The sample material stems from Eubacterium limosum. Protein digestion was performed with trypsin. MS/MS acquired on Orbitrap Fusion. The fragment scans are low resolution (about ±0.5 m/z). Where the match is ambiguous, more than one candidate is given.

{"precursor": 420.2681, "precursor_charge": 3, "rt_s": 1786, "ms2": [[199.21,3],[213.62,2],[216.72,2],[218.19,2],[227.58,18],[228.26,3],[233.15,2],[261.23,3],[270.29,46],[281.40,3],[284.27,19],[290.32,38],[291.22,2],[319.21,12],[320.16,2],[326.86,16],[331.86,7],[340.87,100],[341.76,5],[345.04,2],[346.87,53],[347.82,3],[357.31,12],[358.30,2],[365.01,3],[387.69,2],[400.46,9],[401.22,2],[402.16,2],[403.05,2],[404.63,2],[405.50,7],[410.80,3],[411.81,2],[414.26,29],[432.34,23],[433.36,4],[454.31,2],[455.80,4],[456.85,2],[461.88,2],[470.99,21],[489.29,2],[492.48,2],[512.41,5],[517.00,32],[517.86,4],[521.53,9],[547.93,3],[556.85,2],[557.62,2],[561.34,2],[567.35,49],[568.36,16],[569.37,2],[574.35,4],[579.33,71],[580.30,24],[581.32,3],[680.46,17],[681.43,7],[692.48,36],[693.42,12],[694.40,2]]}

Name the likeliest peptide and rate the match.
1. TRVPILFLTAK	99%

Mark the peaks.
y2: 218.19
b4^2: 227.58
b5^2: 284.27
y5^2: 290.32
y3: 319.21
b6^2: 340.87
y6^2: 346.87
b3: 357.31
b3 M+1: 358.30
y4: 432.34
y4 M+1: 433.36
b4: 454.31
b8^2: 470.99
b9^2: 521.53
b5: 567.35
b5 M+1: 568.36
y5: 579.33
y5 M+1: 580.30
b6: 680.46
b6 M+1: 681.43
y6: 692.48
y6 M+1: 693.42

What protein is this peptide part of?
Stage 0 sporulation protein A homolog (B2M23_15250, A0AAC9QWB6), residues 75 to 85.

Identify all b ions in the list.
b3, b4, b5, b6, b8 and b9.